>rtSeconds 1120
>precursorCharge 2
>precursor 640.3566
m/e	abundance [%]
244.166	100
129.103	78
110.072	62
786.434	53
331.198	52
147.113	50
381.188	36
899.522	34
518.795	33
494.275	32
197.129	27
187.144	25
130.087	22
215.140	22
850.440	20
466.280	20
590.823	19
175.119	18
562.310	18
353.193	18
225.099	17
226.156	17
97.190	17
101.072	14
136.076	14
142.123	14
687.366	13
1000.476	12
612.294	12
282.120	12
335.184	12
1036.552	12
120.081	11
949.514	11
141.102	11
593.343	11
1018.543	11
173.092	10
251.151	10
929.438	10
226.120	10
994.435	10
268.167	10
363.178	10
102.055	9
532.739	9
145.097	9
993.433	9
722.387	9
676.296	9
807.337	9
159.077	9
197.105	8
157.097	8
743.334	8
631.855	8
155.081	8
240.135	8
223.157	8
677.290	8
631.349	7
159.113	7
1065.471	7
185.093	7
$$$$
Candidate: VGSHIVEQVSPK
ID confidence: 99%
Elemental formula: C56H94N16O18
Theoretical neutral mass: 1278.6932 Da
Mass error: +4.3 ppm
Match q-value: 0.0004
From protein: Vitellogenin A (VgA, A0A1L5LBJ0)
Neutral mass: 1278.699 Da
Order not fixed by the main ion series: none
Assignments: 101.072 imm. Q, 102.055 imm. E, 110.072 imm. H, 129.103 a2, 130.087 y1-NH3, 147.113 y1, 157.097 b2, 185.093 SP internal, 197.105 SH-CO internal, 223.157 HI-CO internal, 225.099 SH internal, 226.120 b3-H2O, 226.156 y2-H2O, 244.166 y2, 251.151 HI internal, 282.120 GSH internal, 331.198 y3, 335.184 y6-H2O++, 353.193 a4, 363.178 b4-H2O, 381.188 b4, 466.280 a5, 494.275 b5, 518.795 y9++, 562.310 y10++, 590.823 y11++, 593.343 b6, 631.349 prec-H2O++, 631.855 prec-H2O++ M+1, 687.366 y6, 722.387 b7, 786.434 y7, 850.440 b8, 899.522 y8, 949.514 b9, 1018.543 b10-H2O, 1036.552 b10

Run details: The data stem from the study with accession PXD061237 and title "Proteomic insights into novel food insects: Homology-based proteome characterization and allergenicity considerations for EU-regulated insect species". For digestion, trypsin was used. Mass spectrometer used: Q Exactive HF.